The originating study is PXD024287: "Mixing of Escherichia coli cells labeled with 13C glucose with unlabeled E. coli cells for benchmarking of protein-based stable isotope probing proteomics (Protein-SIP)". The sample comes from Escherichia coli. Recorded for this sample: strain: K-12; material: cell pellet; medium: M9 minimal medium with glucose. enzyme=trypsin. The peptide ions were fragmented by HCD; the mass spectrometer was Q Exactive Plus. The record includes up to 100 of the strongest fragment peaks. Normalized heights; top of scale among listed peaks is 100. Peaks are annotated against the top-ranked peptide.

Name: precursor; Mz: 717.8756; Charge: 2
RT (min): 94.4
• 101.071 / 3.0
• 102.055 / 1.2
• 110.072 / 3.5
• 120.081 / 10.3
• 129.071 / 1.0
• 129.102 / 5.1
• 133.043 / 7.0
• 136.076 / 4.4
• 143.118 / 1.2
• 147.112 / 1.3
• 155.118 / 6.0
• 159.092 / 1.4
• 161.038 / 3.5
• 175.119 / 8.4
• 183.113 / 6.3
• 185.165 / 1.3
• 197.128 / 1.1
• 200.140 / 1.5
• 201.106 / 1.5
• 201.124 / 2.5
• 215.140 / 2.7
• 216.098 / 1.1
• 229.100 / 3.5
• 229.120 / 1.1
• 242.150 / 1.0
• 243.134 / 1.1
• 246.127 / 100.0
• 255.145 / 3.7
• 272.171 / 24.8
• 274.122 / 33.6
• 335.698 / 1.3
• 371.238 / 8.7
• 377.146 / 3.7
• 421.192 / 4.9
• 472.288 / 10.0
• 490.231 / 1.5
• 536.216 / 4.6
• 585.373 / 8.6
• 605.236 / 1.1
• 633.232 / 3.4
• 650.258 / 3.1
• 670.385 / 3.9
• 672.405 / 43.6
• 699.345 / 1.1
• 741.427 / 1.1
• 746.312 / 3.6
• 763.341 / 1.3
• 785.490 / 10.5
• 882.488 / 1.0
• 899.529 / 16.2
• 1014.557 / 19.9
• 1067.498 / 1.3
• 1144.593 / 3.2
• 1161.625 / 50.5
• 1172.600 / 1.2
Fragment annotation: [(175.119, "y_1 +R"), (272.171, "y_2 +P"), (371.238, "y_3 +V"), (472.288, "y_4 +T"), (585.373, "y_5 +L"), (672.405, "y_6 +S"), (785.490, "y_7 +I"), (899.529, "y_8 +N"), (1014.557, "y_9 +D"), (1161.625, "y_10 +F"), (274.122, "b_2 +C[+57.0215]I"), (421.192, "b_3 +F"), (536.216, "b_4 +D"), (650.258, "b_5 +N"), (763.341, "b_6 +I"), (255.145, "y_2-NH3"), (1144.593, "y_10-NH3"), (633.232, "b_5-NH3"), (746.312, "b_6-NH3"), (133.043, "a_1"), (246.127, "a_2"), (183.113, "int. IS-H2O"), (197.128, "int. VP"), (201.124, "int. IS"), (215.140, "int. LT"), (377.146, "int. FDN"), (490.231, "int. IFDN"), (120.081, "imm. F")]
Leading candidate: C[+57.0215]IFDNISLTVPR (prob. 99%)
Modified residues: carbamidomethylation on C1
Molecular formula: C63H103N17O19S
Precursor mass error: +2.1 ppm
Intensity explained: 88%
Bond coverage: 10 of 11
Protein's organism: Escherichia coli